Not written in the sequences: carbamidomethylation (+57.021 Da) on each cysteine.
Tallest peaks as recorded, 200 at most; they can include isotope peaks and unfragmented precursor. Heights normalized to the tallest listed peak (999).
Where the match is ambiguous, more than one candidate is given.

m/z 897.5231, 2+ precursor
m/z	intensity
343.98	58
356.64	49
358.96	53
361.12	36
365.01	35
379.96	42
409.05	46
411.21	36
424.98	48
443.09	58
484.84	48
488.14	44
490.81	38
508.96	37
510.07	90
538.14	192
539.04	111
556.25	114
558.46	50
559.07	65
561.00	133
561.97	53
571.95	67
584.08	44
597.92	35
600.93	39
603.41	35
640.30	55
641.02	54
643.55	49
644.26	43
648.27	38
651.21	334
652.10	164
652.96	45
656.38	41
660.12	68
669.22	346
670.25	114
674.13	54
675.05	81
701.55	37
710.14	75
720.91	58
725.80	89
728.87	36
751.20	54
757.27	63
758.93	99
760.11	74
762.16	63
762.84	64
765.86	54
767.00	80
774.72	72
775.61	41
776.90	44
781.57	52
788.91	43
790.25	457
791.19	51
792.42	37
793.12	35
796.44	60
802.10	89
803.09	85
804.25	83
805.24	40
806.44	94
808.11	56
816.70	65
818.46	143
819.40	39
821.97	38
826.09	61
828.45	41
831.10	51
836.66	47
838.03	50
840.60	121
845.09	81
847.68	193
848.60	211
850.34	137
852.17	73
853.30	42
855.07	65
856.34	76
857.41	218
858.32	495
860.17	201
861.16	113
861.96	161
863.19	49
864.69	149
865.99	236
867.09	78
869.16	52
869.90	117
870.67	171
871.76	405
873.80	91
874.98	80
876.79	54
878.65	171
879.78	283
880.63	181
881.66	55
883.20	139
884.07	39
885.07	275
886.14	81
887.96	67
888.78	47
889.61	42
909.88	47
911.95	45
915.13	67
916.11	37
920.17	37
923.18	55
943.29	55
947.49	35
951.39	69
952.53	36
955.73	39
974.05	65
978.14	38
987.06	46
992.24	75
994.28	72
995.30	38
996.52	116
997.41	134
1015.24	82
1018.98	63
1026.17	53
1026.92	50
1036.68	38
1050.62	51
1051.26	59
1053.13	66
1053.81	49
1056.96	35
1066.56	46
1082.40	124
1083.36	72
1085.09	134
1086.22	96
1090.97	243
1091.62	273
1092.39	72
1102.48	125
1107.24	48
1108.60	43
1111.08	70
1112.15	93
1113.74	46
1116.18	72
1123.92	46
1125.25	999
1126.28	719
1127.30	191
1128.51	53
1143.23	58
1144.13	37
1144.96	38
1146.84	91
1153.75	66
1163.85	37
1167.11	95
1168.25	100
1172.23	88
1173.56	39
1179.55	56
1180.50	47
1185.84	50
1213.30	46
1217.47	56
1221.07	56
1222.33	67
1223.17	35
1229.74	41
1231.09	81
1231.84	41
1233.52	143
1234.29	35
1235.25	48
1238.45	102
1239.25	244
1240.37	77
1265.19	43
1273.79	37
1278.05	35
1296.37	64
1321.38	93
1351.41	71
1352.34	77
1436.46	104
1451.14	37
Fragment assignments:
m/z 1125.25: y10
m/z 1126.28: y10 isotope
m/z 790.25: y14^2
m/z 669.22: b6
m/z 651.21: b6-18
m/z 538.14: b5-18
m/z 652.10: b6-18 isotope
m/z 1233.52: b11
m/z 561.00: y5
m/z 1102.48: b10-18
m/z 670.25: b6 isotope
m/z 556.25: b5
m/z 1238.45: y11
m/z 802.10: y7
m/z 725.80: y13^2
m/z 443.09: b4
m/z 343.98: b3
m/z 674.13: y6
m/z 561.97: y5 isotope
m/z 358.96: y3
Shortlist: {"TIEVLLPLLQLSDSPR": "99%"}
Modifications: none
Monoisotopic mass: 1793.0299 Da
Mass error: +1.0 ppm
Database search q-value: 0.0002
Stretches of unproven order: T1-I2, P7-L9, S12-D13, S14-R16

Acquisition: The peptides come from proteins digested with trypsin. Fragmentation technique: CID. Fragment m/z values are accurate only to about 0.5.